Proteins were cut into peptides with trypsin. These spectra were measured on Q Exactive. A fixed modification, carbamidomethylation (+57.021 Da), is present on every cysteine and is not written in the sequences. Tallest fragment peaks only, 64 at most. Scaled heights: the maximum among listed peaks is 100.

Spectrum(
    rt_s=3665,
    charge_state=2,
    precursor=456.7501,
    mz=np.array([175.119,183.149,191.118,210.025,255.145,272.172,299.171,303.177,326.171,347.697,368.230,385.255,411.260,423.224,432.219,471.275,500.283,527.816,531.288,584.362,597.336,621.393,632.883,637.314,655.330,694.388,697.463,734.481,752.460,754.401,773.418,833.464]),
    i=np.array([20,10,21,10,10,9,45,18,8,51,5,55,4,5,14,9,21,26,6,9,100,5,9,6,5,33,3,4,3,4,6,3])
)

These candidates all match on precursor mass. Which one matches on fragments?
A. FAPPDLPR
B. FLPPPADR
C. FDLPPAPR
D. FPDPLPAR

A, which is FAPPDLPR. b and y ions matched in the spectrum: 8 for A, 1 for B, 2 for C and 1 for D.

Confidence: 99%
Ions assigned:
* 175.12 = y(1)
* 191.12 = a(2)
* 255.15 = y(2)-NH3
* 272.17 = y(2)
* 299.17 = y(5) 2+
* 326.17 = PDL internal
* 347.70 = y(6) 2+
* 368.23 = y(3)-NH3
* 385.26 = y(3)
* 423.22 = PPDL internal
* 500.28 = y(4)
* 597.34 = y(5)
* 694.39 = y(6)